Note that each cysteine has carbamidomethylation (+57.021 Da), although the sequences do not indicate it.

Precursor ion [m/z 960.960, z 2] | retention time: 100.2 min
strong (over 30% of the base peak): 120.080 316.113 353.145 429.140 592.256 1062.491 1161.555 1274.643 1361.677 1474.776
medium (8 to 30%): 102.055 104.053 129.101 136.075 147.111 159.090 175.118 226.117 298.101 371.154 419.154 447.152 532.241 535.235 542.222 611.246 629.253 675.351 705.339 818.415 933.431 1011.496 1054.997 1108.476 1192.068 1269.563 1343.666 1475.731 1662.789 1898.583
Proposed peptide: EEGMLSLVEDLLGGDSEK
Conf.: 99%
Modified residues: none | Calculated mass: 1919.9034 Da | Explained intensity: 63% | Backbone bonds with an ion: 11 of 17 | Observed mass: 1919.905 Da
Peak annotations: 102.06 a1; 104.05 imm(M); 129.10 y1-H2O; 147.11 y1; 298.10 b3-H2O; 316.11 b3; 429.14 b4-H2O; 447.15 b4; 535.24 y5; 542.22 b5-H2O; 592.26 y6; 629.25 b6-H2O; 705.34 y7; 818.42 y8; 1062.49 y10; 1161.56 y11; 1274.64 y12; 1343.67 y13-H2O; 1361.68 y13

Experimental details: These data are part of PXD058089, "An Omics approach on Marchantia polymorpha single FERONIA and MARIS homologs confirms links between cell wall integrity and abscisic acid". Sample source (organism): Marchantia polymorpha. Proteins were cut into peptides with trypsin. Data were collected with HCD fragmentation on Q Exactive Plus.